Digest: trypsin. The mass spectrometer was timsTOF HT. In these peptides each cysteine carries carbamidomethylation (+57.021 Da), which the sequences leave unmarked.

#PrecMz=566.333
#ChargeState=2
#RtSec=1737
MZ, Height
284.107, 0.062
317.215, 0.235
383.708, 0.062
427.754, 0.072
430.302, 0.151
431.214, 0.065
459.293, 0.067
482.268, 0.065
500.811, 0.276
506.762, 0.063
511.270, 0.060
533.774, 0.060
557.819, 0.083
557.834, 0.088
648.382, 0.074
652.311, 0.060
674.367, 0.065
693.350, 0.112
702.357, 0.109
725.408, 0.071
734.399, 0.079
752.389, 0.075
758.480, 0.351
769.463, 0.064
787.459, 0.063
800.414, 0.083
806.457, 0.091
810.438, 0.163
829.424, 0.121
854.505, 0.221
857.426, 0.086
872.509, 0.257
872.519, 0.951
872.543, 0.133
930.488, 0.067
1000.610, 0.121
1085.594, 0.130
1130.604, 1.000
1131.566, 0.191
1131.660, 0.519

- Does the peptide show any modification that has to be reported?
  None.

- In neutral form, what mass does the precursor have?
  That works out to 1130.651 Da: (m/z − 1.00728) × 2.

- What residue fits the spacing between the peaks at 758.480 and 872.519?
  The separation is 114.039, consistent with asparagine (N) at residue mass 114.043.

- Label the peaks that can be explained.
  y3 +GLK: 317.215
y4 +I: 430.302
y7 +TNI: 758.480
y8 +N: 872.519
y9 +K: 1000.610
y9++: 500.811
b6: 702.357
y8-H2O: 854.505
y8-H2O++: 427.754
a6: 674.367
parent-NH3++: 557.819
parent: 1131.660

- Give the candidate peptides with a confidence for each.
  MKNTNIIGLK, 99%